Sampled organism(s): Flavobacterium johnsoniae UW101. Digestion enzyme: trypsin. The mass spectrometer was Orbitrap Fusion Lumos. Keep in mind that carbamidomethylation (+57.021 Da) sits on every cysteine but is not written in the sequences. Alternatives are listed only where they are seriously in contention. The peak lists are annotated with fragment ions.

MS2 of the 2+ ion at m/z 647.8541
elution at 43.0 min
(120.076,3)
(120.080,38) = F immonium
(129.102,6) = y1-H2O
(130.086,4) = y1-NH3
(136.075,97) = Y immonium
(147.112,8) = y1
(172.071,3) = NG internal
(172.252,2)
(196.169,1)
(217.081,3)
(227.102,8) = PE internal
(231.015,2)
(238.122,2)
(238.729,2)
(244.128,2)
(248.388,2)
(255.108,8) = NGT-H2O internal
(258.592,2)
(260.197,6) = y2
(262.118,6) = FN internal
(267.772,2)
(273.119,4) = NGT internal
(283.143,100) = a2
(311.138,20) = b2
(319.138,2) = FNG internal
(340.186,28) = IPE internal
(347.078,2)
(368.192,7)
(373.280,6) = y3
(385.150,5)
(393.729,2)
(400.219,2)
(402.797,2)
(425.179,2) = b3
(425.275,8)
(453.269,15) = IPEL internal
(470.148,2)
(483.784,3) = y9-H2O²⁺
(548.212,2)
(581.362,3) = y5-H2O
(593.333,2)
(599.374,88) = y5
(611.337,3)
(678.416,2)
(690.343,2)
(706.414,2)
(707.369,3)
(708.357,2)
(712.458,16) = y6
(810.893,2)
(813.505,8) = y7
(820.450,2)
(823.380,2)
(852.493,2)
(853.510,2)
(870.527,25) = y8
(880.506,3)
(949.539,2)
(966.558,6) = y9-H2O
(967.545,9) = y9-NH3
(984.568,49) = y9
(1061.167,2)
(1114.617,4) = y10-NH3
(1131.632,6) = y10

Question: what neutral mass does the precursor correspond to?
1293.694 Da, which is the difference m/z − 1.00728 multiplied by 2.

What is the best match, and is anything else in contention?
YFNGTIPELIK 99%

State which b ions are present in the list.
b2 and b3.

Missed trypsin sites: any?
Missed sites: 0.

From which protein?
N-(5'-phosphoribosyl)anthranilate isomerase (trpF, A5FA72), residues 36 to 46.

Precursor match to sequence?
The computed m/z is 647.8557; the error is therefore -2.5 ppm.